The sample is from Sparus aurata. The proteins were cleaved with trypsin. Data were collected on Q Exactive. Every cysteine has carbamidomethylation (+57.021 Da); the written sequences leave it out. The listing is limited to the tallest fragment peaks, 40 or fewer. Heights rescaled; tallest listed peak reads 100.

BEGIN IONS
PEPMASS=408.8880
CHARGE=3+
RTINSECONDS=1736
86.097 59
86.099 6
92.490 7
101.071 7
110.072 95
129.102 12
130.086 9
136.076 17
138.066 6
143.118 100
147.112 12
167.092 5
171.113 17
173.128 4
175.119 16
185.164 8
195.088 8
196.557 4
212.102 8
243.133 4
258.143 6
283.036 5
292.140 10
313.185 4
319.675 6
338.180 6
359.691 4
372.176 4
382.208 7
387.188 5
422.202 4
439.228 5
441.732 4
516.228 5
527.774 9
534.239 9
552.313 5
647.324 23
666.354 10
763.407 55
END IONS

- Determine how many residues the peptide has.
  It contains 11 residues.

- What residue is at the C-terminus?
  The residue is arginine (R).

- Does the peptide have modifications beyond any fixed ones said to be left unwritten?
  No.

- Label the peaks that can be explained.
  175.12,y1
338.18,y2
439.23,y3
552.31,y4
666.35,y5
763.41,y6
382.21,y6²⁺
527.77,y9²⁺
171.11,b2
422.20,y3-NH3
441.73,y7-H2O²⁺
143.12,a2
167.09,int GH-CO
195.09,int GH
212.10,int PN
292.14,int PGH
86.10,L/I immonium
110.07,H immonium
136.08,Y immonium

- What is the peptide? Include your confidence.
  - AVPGHPNITYR (prob. 0.99)

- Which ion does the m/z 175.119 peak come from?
  The ion observed at m/z 175.119 is y1. It represents the last residue (R), charge 1+.

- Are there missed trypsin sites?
  Zero missed sites.

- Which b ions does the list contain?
  b2.